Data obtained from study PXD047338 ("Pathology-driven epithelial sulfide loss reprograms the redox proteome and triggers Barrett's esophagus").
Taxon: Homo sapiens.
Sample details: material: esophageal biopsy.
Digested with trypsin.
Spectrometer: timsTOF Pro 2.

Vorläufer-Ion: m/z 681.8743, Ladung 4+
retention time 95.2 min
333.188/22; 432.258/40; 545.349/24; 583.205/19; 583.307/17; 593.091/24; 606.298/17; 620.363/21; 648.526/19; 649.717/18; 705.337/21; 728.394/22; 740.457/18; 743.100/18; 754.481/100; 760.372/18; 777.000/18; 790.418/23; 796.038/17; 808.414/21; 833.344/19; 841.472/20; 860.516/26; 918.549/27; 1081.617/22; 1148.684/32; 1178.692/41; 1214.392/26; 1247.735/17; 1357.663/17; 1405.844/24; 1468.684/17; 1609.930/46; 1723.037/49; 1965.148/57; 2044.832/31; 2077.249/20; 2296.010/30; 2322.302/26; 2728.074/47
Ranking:
#1 NAAENM[Oxidation]LEILGFKVPQAQPTKPALK | 0.90
Modified residues: oxidation on M6
Monoisotopic mass: 2723.4680 Da
Error: +0.0 ppm
Bond coverage: 8 of 24
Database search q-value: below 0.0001
Source protein: Double-stranded RNA-binding protein Staufen homolog 1 (STAU1, O95793)
Observed mass: 2723.468 Da
Residues whose order the peaks leave open: N1-L7, G11-F12, K13-V14, Q16-Q18, P19-K25
Ion assignments:
333.188/22 int(GFK); 432.258/40 int(GFKV); 545.349/24 ?; 583.205/19 ?; 583.307/17 ?; 593.091/24 ?; 606.298/17 ?; 620.363/21 ?; 648.526/19 ?; 649.717/18 ?; 705.337/21 ?; 728.394/22 ?; 740.457/18 ?; 743.100/18 ?; 754.481/100 y(7); 760.372/18 ?; 777.000/18 ?; 790.418/23 ?; 796.038/17 ?; 808.414/21 ?; 833.344/19 ?; 841.472/20 ?; 860.516/26 ?; 918.549/27 y(17)++; 1081.617/22 y(10); 1148.684/32 ?; 1178.692/41 y(11); 1214.392/26 ?; 1247.735/17 ?; 1357.663/17 ?; 1405.844/24 y(13); 1468.684/17 ?; 1609.930/46 y(15); 1723.037/49 y(16); 1965.148/57 y(18); 2044.832/31 ?; 2077.249/20 ?; 2296.010/30 ?; 2322.302/26 y(21)-NH3; 2728.074/47 ?